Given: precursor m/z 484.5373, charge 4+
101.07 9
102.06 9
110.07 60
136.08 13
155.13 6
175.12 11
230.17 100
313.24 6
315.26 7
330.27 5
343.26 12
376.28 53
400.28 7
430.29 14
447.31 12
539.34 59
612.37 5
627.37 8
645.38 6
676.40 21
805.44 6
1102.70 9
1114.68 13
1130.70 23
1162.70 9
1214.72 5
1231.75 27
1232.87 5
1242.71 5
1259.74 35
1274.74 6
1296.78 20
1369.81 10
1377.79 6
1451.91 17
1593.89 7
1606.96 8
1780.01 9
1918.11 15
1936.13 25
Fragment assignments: 376.28 -> y1 | 539.34 -> y2 | 676.40 -> y3 | 805.44 -> y4 | 1162.70 -> y5 | 1377.79 -> y7 | 343.26 -> b1 | 430.29 -> b2 | 645.38 -> b4 | 1130.70 -> b6 | 1259.74 -> b7 | 627.37 -> b4-H2O | 1242.71 -> b7-NH3 | 315.26 -> a1 | 1102.70 -> a6 | 1231.75 -> a7 | 101.07 -> immonium Q | 102.06 -> immonium E | 110.07 -> immonium H | 136.08 -> immonium Y | 230.17 -> whole tag
Suggested sequence: [TMT6plex]-ISQSQK[TMT6plex]EHYK[TMT6plex]
Probability correct: 99%
PTMs: a TMT 6/10/11-plex tag on the N-terminus, a TMT 6/10/11-plex tag on K6 and a TMT 6/10/11-plex tag on K10; Elemental formula: C78[13C]12H146N19[15N]3O24; Monoisotopic mass: 1934.1194 Da; Mass error: +0.4 ppm; Share of listed intensity explained: 72%; Bonds covered: 9 of 9; Precursor neutral mass: 1934.120 Da

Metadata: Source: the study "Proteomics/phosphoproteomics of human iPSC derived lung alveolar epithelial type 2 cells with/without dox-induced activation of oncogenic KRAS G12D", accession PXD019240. Species sampled: Homo sapiens. Digestion enzyme: trypsin. Instrument of acquisition: Q Exactive HF-X. These are deconvoluted peaks, so an ion of higher charge, the precursor included, can appear at its 1+ m/z.